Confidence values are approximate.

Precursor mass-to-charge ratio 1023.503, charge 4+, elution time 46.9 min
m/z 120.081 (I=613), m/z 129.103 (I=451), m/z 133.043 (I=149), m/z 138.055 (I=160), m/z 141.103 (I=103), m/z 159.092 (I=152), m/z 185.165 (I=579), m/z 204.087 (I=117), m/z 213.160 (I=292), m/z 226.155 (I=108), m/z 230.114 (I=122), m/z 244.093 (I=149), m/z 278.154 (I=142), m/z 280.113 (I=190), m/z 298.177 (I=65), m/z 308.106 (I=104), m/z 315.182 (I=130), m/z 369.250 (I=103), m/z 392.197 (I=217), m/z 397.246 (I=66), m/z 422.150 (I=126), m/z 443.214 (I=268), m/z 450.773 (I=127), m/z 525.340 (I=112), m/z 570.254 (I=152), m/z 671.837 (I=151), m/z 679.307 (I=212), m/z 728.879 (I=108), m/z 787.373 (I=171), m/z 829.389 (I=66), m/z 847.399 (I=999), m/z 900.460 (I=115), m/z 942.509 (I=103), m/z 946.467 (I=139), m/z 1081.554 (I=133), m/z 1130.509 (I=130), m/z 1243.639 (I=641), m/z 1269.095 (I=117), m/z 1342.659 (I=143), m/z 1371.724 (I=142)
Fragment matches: immonium F at 120.081, y(1)-H2O at 129.103, immonium C(cam) at 133.043, immonium W at 159.092, a(2) at 185.165, b(2) at 213.160, int(PK) at 226.155, int(TQ) at 230.114, int(DQ) at 244.093, y(2) at 278.154, int(C[+57.0215]F-CO) at 280.113, int(PSL) at 298.177, int(C[+57.0215]F) at 308.106, int(WK) at 315.182, y(3) at 392.197, int(PSLV) at 397.246, int(C[+57.0215]FN) at 422.150, b(4) at 443.214, int(PASAEN) at 570.254, b(12)++ at 671.837, y(6) at 679.307, y(8)-H2O at 829.389, y(8) at 847.399, y(9) at 946.467, b(10) at 1081.554, y(12) at 1243.639, y(22)++ at 1269.095, b(12) at 1342.659, y(13) at 1371.724
Call: IVDDLGPKDQFNLVC[+57.0215]FNEEATQWKPSLVPASAENMK, 0.90
Elemental formula: C181H280N46O58S2
Theoretical neutral mass: 4089.9816 Da
Intensity explained: 83%
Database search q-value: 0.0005
Source protein: Inter-alpha-trypsin inhibitor heavy chain 4 (ITIH4, A0A3Q2H3F6)
Position in protein: 376-411

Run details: The sample originates from Equus caballus. Recorded for this sample: material: synovial fluid; extract: native (no depletion). Digestion enzyme: trypsin. Spectrometer: Q Exactive.